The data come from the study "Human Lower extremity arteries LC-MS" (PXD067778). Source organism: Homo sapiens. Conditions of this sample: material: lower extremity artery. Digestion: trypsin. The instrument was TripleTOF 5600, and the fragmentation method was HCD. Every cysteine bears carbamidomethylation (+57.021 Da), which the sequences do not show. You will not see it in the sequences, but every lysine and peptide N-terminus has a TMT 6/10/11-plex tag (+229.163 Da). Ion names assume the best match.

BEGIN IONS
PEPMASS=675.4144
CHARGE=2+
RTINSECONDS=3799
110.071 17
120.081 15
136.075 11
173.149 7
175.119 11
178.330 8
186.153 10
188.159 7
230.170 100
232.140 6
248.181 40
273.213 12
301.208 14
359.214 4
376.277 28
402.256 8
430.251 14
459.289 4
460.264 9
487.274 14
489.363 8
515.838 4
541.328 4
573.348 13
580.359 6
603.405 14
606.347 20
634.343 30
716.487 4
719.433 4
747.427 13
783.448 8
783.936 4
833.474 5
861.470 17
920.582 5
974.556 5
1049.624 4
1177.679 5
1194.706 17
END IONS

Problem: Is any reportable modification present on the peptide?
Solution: No.

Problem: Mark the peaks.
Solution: y1 +K at 376.277, y2 +L at 489.363, y3 +N at 603.405, y4 +I at 716.487, y6 +GF at 920.582, y7 +E at 1049.624, b1 +A at 301.208, b2 +E at 430.251, b3 +G at 487.274, b4 +F at 634.343, b5 +I at 747.427, b6 +N at 861.470, b7 +L at 974.556, a1 at 273.213, a2 at 402.256, a4 at 606.347, a5 at 719.433, a6 at 833.474, immonium F at 120.081, whole tag at 230.170

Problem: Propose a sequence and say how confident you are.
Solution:
  AEGFINLK 99%

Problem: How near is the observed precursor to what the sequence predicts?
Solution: Using the theoretical m/z of 675.4133, one obtains an error of +1.6 ppm.

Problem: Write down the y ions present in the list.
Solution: y1, y2, y3, y4, y6 and y7.

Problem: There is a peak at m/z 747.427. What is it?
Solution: m/z 747.427 is labelled b5, which refers to the first 5 residues (AEGFI), charge 1+.